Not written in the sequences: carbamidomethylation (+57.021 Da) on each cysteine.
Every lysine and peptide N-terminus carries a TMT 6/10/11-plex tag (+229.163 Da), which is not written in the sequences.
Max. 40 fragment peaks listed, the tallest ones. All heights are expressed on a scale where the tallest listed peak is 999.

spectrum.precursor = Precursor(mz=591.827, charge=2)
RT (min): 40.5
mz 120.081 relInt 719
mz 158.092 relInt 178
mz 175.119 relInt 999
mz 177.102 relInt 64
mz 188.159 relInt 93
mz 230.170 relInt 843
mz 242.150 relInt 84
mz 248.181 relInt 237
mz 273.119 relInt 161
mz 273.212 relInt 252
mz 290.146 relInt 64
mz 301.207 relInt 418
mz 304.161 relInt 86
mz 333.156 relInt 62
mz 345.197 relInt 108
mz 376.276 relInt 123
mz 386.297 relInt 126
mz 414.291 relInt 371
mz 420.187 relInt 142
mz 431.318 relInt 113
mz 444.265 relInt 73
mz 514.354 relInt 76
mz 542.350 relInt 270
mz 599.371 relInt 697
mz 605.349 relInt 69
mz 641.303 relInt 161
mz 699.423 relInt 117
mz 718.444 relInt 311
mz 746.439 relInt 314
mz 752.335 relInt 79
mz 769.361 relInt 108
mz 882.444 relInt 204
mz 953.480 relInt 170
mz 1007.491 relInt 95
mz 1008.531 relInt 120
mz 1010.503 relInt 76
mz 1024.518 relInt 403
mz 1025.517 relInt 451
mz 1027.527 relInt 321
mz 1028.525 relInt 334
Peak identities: y1 175.119, y2 290.146, y5 641.303, y6 769.361, y7 882.444, b1 301.207, b2 414.291, b3 542.350, b4 599.371, b5 746.439, b7 1008.531, y1-NH3 158.092, y2-NH3 273.119, y3-NH3 420.187, y6-NH3 752.335, a1 273.212, a2 386.297, a3 514.354, a5 718.444, int(LQ) 242.150, int(QGF) 333.156, imm. F 120.081, whole tag 230.170
Assignment: ALQGFFDR
How sure: confident, 99%
Chemical formula: C52[13C]4H84N13[15N]O14
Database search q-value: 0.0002
Protein's organism: Rattus norvegicus

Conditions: Derived from Rattus norvegicus. Sample details: material: whole brain. The protease here was trypsin. Fragmentation by HCD; spectra measured on Orbitrap Fusion.